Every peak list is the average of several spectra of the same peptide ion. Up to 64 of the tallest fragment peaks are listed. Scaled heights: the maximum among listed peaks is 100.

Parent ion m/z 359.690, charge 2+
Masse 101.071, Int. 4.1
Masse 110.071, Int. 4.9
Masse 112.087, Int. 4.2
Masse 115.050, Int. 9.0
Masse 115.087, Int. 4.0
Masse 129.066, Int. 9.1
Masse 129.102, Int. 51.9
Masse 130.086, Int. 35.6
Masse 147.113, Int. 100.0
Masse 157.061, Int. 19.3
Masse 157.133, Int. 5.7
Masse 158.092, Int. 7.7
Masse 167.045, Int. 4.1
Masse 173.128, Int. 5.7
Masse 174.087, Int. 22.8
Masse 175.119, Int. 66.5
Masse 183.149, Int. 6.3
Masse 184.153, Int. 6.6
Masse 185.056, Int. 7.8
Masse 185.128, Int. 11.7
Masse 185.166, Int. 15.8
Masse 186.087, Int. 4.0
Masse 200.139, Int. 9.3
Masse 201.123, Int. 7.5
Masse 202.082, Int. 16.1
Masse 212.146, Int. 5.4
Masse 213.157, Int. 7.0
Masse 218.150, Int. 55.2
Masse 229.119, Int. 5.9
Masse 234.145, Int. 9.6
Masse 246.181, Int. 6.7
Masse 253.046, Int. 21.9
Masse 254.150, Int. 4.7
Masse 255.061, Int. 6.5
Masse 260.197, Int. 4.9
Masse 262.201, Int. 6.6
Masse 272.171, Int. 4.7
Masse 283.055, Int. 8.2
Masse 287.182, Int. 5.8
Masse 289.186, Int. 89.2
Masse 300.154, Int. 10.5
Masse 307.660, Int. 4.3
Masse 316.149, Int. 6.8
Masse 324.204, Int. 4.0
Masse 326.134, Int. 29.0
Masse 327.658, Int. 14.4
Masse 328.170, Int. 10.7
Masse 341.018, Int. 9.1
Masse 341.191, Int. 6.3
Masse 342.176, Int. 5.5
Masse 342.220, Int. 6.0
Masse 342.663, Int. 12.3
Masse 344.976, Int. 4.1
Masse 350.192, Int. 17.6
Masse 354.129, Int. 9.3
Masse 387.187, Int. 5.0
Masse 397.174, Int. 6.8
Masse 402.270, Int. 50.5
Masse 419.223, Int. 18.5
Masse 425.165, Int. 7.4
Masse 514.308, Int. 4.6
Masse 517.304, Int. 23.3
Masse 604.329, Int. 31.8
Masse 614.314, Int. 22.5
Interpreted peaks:
147.113 y1 +K
218.150 y2 +A
289.186 y3 +A
402.270 y4 +I
604.329 y6 +SD
202.082 b2 +NS
129.102 y1-H2O
130.086 y1-NH3
200.139 y2-H2O
201.123 y2-NH3
185.056 b2-NH3
174.087 a2
157.133 int. IA-CO
185.128 int. IA
229.119 int. DI
300.154 int. DIA
316.149 int. SDI
387.187 int. SDIA
Best hit: NSDIAAK, very high, 99%
Mods: none | Calculated mass: 717.3657 Da | Residues the ladder does not order: none

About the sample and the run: The biological material was derived from Escherichia coli. For these spectra the fragmentation method was HCD.